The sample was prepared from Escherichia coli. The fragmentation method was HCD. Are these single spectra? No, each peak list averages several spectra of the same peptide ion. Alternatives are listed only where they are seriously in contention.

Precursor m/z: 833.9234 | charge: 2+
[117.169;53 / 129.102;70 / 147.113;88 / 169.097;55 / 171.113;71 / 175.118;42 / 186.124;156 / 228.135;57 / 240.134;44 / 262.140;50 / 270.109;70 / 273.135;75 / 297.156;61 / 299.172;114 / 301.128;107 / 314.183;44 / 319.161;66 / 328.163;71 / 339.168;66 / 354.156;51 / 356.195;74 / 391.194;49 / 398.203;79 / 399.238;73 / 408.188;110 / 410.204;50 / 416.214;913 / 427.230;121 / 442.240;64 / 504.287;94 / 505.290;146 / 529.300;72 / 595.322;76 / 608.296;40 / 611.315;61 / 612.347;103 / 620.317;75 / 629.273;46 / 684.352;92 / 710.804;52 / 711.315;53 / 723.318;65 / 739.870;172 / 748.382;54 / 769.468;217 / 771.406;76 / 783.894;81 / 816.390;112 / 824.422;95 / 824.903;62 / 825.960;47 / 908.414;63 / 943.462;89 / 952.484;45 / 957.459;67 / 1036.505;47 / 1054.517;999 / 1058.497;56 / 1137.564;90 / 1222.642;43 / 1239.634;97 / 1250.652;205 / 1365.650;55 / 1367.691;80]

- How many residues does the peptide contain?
  17 residues long.

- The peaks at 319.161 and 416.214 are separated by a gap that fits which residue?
  It works out to 97.053, which fits proline (P) (residue mass 97.053).

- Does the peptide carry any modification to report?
  Reportable modification: yes; carboxymethylation on K6.

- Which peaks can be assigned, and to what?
  129.10 y1-18; 147.11 y1; 171.11 b2; 262.14 y2; 270.11 int PGD; 299.17 b3; 319.16 y3; 328.16 int AQGA; 339.17 b4-17; 356.20 b4; 398.20 y4-18; 399.24 a5; 410.20 b5-17; 416.21 y4; 427.23 b5; 529.30 y5; 595.32 b6-18; 739.87 y15-18^2; 771.41 y8; 957.46 y10; 1036.51 y11-18; 1054.52 y11

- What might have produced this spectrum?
  VAQGAK[Carboxymethyl]PGEGGQLPGDK
P(correct): 99%